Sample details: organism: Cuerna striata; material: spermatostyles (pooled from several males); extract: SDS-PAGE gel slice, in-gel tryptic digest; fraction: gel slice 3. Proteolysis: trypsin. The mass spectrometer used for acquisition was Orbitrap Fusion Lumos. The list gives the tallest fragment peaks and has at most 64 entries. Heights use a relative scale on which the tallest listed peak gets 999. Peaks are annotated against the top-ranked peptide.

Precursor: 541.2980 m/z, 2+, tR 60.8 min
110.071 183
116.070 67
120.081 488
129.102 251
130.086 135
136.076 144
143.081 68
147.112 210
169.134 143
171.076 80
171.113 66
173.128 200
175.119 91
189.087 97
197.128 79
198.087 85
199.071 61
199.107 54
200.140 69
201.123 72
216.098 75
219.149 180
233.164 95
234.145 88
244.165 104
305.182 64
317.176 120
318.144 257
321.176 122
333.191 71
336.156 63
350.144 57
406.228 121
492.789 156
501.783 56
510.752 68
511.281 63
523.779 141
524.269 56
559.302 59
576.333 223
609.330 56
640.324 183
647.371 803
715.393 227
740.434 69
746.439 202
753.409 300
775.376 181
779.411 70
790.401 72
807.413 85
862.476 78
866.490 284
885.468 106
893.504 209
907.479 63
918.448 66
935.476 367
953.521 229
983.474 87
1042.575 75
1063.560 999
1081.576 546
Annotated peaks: y1-H2O (129.10), y1-NH3 (130.09), y1 (147.11), b2-H2O (198.09), b2-NH3 (199.07), b2 (216.10), y5 (640.32), y6 (753.41), b7-NH3 (790.40), b7 (807.41), y7 (866.49), a8 (907.48), b8-NH3 (918.45), b8 (935.48), y8 (953.52), p (1081.58)
Suggested sequence: QSIIELTQK with a sodium ion in place of a proton (+21.982 Da); the site is not settled
ID confidence: probable
Protein match: Dynein regulatory complex subunit 4 (g.20237, A0A1B6FRT5)
Observed mass: 1080.581 Da